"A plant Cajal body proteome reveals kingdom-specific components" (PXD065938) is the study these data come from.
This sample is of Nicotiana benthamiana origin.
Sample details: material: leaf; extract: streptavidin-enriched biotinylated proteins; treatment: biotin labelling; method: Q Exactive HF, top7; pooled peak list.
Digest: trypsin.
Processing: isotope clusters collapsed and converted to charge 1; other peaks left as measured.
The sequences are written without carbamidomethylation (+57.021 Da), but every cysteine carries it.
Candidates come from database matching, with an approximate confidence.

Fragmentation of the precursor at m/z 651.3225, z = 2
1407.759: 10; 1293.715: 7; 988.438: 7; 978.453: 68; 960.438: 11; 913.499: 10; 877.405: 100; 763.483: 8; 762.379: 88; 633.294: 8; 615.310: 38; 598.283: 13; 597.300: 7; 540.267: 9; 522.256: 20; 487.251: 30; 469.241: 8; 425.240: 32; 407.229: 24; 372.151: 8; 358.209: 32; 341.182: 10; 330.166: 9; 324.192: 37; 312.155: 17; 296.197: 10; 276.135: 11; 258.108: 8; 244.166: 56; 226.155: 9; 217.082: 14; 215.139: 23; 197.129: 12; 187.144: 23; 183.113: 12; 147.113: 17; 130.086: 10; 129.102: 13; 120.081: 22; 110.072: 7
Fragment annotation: 877.405 = y7 | 762.379 = y6 | 978.453 = y8 | 244.166 = y2 | 615.310 = y5 | 324.192 = b3 | 425.240 = b4 | 358.209 = y3 | 487.251 = y4 | 407.229 = b4-H2O | 215.139 = LT internal | 187.144 = LT-CO internal | 120.081 = imm. F | 522.256 = b5-H2O | 147.113 = y1 | 312.155 = LTD-H2O internal | 217.082 = TD internal | 129.102 = y1-H2O | 598.283 = y5-NH3 | 197.129 = LT-H2O internal | 183.113 = a2 | 960.438 = y8-H2O | 276.135 = FQ internal | 296.197 = a3 | 341.182 = y3-NH3 | 130.086 = y1-NH3 | 226.155 = y2-H2O | 540.267 = b5 | 330.166 = LTD internal | 372.151 = QEN internal | 469.241 = y4-H2O | 258.108 = QE internal | 597.300 = y5-H2O
Proposed peptide: (-17.03)-QVLTDFQENPK - 99%
Molecular formula: C58H88N14O20
Monoisotopic mass: 1300.6299 Da
Intensity explained: 94%
Bond coverage: 8 of 10
Measured neutral mass: 1300.630 Da
Residues the ladder does not order: Q1-L3